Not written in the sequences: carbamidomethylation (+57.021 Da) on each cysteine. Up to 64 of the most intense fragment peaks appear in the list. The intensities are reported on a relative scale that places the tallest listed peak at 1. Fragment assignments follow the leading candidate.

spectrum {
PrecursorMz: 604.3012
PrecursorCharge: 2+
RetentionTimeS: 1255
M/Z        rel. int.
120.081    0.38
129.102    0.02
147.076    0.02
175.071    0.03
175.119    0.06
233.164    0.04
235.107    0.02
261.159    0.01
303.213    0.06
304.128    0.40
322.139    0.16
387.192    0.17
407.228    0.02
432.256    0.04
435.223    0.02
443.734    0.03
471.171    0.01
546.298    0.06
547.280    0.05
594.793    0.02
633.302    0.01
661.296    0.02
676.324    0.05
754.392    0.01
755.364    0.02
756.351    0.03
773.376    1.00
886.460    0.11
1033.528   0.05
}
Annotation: 175.119 (y1 +R) | 303.213 (y2 +K) | 432.256 (y3 +E) | 547.280 (y4 +D) | 676.324 (y5 +E) | 773.376 (y6 +P) | 387.192 (y6++) | 886.460 (y7 +L) | 443.734 (y7++) | 1033.528 (y8 +F) | 175.071 (b2 +SS) | 322.139 (b3 +F) | 435.223 (b4 +L) | 755.364 (y6-H2O) | 756.351 (y6-NH3) | 304.128 (b3-H2O) | 147.076 (a2) | 407.228 (a4) | 233.164 (int(FL-CO)) | 235.107 (int(SF)) | 261.159 (int(FL)) | 471.171 (int(PEDE)) | 120.081 (imm. F)
Top candidate: SSFLPEDEKR (99%)
Molecular formula: C52H82N14O19 | Precursor error: -0.2 ppm | Share of listed intensity explained: 95% | Bond coverage: 8 of 9 | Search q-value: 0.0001 | Species: Homo sapiens | Measured neutral mass: 1206.588 Da

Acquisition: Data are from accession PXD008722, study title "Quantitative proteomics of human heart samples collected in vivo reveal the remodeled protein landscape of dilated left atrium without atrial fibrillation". The sample was taken from Homo sapiens. The sample: material: right atrium biopsy; clinical group: mitral valve regurgitation; fraction: 2. Digestion was done with trypsin. Instrument used: Q Exactive. Fragmentation used: HCD.